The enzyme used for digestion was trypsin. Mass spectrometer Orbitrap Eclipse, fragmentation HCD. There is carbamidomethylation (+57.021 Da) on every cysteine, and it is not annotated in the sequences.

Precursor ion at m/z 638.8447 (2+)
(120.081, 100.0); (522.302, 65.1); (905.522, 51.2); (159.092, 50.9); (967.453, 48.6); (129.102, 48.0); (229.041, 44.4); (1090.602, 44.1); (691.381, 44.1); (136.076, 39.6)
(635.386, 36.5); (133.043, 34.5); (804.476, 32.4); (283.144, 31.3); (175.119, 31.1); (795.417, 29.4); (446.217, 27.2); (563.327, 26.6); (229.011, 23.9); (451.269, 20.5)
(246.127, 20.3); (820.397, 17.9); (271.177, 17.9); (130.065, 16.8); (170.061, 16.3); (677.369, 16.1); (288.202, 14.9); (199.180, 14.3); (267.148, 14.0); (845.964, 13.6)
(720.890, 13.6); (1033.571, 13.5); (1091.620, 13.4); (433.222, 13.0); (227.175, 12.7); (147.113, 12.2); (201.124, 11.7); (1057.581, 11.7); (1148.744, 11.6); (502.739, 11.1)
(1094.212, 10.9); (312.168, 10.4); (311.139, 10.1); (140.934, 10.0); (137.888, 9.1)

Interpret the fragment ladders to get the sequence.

The 2+ precursor at m/z 638.8447 corresponds to a neutral mass of 1275.675 Da.

With water plus a proton (19.018) as the starting point, the y ladder from the C-terminus reads:
y1 175.119: +156.101 = R
y2 288.202: +113.083 = L/I
y4 563.327: +275.125 = tentatively F + Q, or K + M(+15.99), order unknown
y5 691.381: +128.054 = Q
y6 804.476: +113.095 = L/I
y7 905.522: +101.046 = T
y8 1033.571: +128.049 = Q
y9 1090.602: +57.031 = G
Last y -> MH+ (whole peptide): 186.08 = W

Combined: WGQTLQ[gap 275.125]LR. These steps give only the mass of each gap. Each L may be isoleucine.

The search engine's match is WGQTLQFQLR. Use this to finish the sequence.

FQ weighs 275.127, for the gap of 275.125.
Calculated mass 1275.672 Da; observed 1275.675 Da.

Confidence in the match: very strong
Annotation: y1 (175.119); y2 (288.202); y4 (563.327); y5 (691.381); y6 (804.476); y7 (905.522); y8 (1033.571); y9 (1090.602); y2-NH3 (271.177); imm F (120.081); imm W (159.092)